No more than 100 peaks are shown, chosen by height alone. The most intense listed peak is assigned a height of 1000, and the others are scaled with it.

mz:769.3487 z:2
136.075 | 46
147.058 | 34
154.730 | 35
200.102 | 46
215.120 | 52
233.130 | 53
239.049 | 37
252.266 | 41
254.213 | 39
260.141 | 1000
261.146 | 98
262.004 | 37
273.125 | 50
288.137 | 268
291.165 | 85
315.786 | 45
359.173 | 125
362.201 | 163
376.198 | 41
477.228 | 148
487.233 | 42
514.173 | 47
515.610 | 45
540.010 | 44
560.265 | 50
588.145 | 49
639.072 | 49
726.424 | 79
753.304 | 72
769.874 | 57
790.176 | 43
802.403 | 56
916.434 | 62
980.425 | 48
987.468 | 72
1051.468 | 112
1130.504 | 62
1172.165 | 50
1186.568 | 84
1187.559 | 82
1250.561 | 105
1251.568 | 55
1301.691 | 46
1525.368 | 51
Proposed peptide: [Carbamyl]-MIAQANIEM[Oxidation]DASGK
Est. probability: 85%
Calculated monoisotopic mass: 1536.6912 Da; Precursor error: -5.4 ppm; Share of listed intensity explained: 68%; Backbone bonds with an ion: 8 of 13; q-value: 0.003; Protein match: DNA-directed RNA polymerase subunit beta (rpoB, A5FIJ3); Protein positions: 577-590; Order not shown by the fragments: M1-I2, N6-I7, E8-M9, S12-K14
Annotation: 260.141: a2 | 288.137: b2 | 362.201: y4 | 477.228: y5 | 359.173: b3 | 1051.468: y10 | 1250.561: y12 | 261.146: a2 isotope | 291.165: y3 | 1186.568: y12-CH4SO | 987.468: y10-CH4SO | 753.304: y7 | 916.434: y9-CH4SO | 1251.568: y12 isotope | 560.265: y6-CH4SO | 980.425: y9 | 200.102: internal AQ | 487.233: b4 | 147.058: a1

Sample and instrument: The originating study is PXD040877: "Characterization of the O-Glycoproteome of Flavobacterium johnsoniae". The sample material stems from Flavobacterium johnsoniae UW101. Digestion: trypsin. For these measurements the instrument was Orbitrap Fusion Lumos.